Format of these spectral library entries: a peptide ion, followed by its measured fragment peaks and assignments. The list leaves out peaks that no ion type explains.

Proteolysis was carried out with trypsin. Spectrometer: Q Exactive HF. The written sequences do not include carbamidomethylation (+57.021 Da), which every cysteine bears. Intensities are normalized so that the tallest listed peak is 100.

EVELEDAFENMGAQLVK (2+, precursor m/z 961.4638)
147.113 54 y1
201.123 100 a2
211.108 48 b2-H2O
215.138 22 int EL-CO
229.118 50 b2
243.132 28 int EL
246.181 15 y2
303.111 12 int NMG
340.150 58 b3-H2O
358.160 84 b3
470.293 10 y4-NH3
487.325 17 y4
558.361 14 y5
615.383 37 y6
746.428 15 y7
860.463 39 y8
971.480 14 y9-H2O
989.513 49 y9
1136.580 45 y10
1207.601 38 y11
1322.632 58 y12
1451.671 38 y13
Confidence: firm, 99%

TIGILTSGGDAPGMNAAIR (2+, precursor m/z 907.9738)
143.118 22 int IG-CO
171.113 22 int IG
175.119 23 y1
187.144 57 a2
197.129 9 b2-H2O
215.139 52 b2
254.149 11 b3-H2O
272.160 88 b3
284.196 16 int IGI
288.203 6 y2
357.249 27 a4
359.239 5 y3
367.234 22 b4-H2O
385.245 28 b4
430.278 5 y4
480.321 8 b5-H2O
542.237 5 int PGMNAA
544.318 8 y5
732.382 6 y7
812.406 8 y8-NH3
829.433 80 y8
900.470 100 y9
1015.497 9 y10
1072.519 20 y11
1129.540 50 y12
1216.571 66 y13
1299.613 5 y14-H2O
1300.595 4 y14-NH3
1317.620 78 y14
1412.685 5 y15-H2O
1430.703 45 y15
1600.811 8 y17
Confidence: firm, 99%

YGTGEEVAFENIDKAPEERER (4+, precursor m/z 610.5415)
175.119 32 y1
187.071 32 int GE
193.097 14 a2
198.087 15 int GTG-H2O
200.140 13 int KA
201.123 25 int EV-CO
216.099 6 int GTG
221.091 21 b2
226.080 7 int EN-H2O
229.118 6 int EV
244.093 8 int EN
249.122 7 int FE-CO
259.091 8 int EE
277.117 7 int FE
288.117 5 int TGE
295.155 19 y4^2
316.114 18 int GEE
408.201 15 y6^2
443.721 20 y7^2
507.769 73 y8^2
544.934 7 y13^3
565.283 45 y9^2
568.614 7 y14^3
589.306 8 y4
621.825 17 y10^2
670.328 26 y11-NH3^2
678.845 51 y11^2
734.361 7 y12-H2O^2
734.854 21 y12-NH3^2
743.366 52 y12^2
798.368 19 y6-NH3
808.389 6 y13-NH3^2
815.396 16 y6
816.901 72 y13^2
843.907 22 y14-NH3^2
852.418 100 y14^2
886.434 6 y7
901.957 29 y15^2
966.476 20 y16^2
1014.529 14 y8
Confidence: firm, 99%